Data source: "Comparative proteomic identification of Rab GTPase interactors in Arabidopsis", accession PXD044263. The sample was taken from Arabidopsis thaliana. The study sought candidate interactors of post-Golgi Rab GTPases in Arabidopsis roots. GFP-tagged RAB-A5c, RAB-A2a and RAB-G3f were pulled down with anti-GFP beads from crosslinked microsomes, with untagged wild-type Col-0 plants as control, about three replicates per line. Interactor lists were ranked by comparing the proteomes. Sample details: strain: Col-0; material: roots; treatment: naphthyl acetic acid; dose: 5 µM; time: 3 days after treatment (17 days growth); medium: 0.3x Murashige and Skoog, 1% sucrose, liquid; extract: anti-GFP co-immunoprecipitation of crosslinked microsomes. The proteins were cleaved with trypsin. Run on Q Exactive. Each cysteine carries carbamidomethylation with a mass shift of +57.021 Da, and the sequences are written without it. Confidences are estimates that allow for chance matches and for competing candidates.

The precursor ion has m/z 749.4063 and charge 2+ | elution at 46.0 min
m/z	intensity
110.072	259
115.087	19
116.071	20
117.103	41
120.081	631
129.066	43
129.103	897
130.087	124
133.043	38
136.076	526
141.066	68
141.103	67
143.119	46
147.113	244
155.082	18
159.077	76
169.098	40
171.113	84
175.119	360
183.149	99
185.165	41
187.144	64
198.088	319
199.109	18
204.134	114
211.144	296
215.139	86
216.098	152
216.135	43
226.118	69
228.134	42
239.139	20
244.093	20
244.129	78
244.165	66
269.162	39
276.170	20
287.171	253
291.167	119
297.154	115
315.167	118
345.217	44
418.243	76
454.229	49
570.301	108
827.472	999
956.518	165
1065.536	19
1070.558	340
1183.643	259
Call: ASGVLNEPAQIAATR (0.99)
Chemical formula: C63H108N20O22 | Monoisotopic mass: 1496.7947 Da | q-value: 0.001 | Precursor neutral mass: 1496.798 Da | Order not fixed by the main ion series: A1-S2, P8-I11
Fragment annotation: 141.066 b2-H2O | 159.077 b2 | 175.119 y1 | 198.088 b3-H2O | 216.098 b3 | 226.118 int SGV-H2O | 244.129 int SGV | 276.170 y2 | 287.171 a4 | 297.154 b4-H2O | 315.167 b4 | 418.243 y4 | 454.229 int LNEP | 827.472 y8 | 956.518 y9 | 1070.558 y10 | 1183.643 y11